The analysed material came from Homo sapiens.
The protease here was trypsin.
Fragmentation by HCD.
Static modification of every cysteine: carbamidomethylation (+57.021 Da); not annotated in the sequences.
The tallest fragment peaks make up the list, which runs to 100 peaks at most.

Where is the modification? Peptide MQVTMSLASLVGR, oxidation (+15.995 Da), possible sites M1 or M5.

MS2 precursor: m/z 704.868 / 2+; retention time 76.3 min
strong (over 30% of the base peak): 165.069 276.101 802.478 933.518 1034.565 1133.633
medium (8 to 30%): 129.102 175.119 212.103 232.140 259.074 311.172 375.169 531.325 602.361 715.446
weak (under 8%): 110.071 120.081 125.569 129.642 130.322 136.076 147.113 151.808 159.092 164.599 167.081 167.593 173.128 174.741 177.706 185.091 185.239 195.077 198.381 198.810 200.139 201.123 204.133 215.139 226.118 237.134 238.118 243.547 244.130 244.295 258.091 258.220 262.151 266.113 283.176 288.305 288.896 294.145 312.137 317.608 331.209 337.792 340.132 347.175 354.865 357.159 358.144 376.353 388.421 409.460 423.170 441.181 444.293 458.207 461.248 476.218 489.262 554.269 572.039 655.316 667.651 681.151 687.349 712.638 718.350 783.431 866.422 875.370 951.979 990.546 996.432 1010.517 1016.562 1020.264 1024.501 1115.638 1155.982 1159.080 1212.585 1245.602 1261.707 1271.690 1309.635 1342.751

M[Oxidation]QVTMSLASLVGR, with M1 as the site. Ion evidence (b2 at 276.101, y10 at 1034.565 and y11 at 1133.633) fits M1, not M5.

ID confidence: 99%
Fragment ions:
m/z 1034.565: y10
m/z 1133.633: y11
m/z 802.478: y8
m/z 276.101: b2
m/z 933.518: y9
m/z 375.169: b3
m/z 602.361: y6
m/z 311.172: b3-CH4SO
m/z 715.446: y7
m/z 175.119: y1
m/z 259.074: b2-NH3
m/z 232.140: y2
m/z 212.103: b2-CH4SO
m/z 531.325: y5
m/z 347.175: a3
m/z 476.218: b4
m/z 458.207: b4-H2O
m/z 201.123: internal VT
m/z 1016.562: y10-H2O
m/z 444.293: y4
m/z 357.159: b3-H2O
m/z 331.209: y3
m/z 173.128: internal VT-CO
m/z 258.091: b2-H2O
m/z 358.144: b3-NH3